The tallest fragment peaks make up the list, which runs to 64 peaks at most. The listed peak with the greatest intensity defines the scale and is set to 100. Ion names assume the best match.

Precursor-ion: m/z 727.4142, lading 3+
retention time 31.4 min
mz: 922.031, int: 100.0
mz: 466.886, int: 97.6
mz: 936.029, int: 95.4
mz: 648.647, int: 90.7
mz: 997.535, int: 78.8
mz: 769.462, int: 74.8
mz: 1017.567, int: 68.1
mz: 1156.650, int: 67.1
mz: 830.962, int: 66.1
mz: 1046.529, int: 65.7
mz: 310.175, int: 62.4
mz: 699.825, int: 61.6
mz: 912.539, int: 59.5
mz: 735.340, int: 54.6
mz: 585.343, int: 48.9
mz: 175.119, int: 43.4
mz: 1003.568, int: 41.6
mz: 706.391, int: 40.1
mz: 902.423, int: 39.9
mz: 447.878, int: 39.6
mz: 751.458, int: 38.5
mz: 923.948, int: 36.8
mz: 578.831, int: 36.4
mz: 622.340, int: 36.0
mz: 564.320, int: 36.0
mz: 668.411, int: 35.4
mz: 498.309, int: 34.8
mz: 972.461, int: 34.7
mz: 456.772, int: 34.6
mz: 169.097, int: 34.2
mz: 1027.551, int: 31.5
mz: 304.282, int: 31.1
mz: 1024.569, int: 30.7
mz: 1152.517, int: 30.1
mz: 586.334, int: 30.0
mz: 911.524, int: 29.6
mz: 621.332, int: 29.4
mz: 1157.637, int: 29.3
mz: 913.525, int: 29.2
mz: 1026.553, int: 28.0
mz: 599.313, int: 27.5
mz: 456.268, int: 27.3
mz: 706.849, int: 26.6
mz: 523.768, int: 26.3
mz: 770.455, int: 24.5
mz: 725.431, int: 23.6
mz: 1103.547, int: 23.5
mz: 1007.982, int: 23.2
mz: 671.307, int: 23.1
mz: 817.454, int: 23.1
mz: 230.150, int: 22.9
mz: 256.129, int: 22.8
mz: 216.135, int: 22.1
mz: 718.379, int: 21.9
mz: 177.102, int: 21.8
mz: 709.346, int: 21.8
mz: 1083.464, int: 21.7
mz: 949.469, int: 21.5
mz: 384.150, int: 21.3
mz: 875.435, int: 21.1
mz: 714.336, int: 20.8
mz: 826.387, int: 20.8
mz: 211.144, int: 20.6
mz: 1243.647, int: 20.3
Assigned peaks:
936.03: b(19)++
769.46: b(7)
1017.57: b(20)++
1156.65: y(11)
830.96: b(17)++
310.18: y(2)
706.39: y(14)++
751.46: b(7)-H2O
578.83: y(11)++
622.34: y(12)++
668.41: b(6)
498.31: b(4)
1024.57: b(10)
256.13: internal-PAS
First choice: LRLDVATPASPASRPGAPLYK
Confidence in the match: 90%
PTMs: none
Chemical formula: C98H162N28O28
Theoretical neutral mass: 2179.2113 Da
Share of listed intensity explained: 28%
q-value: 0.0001
Source protein: CTP synthase (TGGT1_299210, A0A125YWQ6)
Location: 324-344
Observed mass: 2179.221 Da

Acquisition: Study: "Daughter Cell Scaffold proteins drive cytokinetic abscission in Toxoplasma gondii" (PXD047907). The sample originates from Toxoplasma gondii GT1. Recorded for this sample: material: tachyzoites. Enzyme: trypsin. Instrument for these spectra: Q Exactive.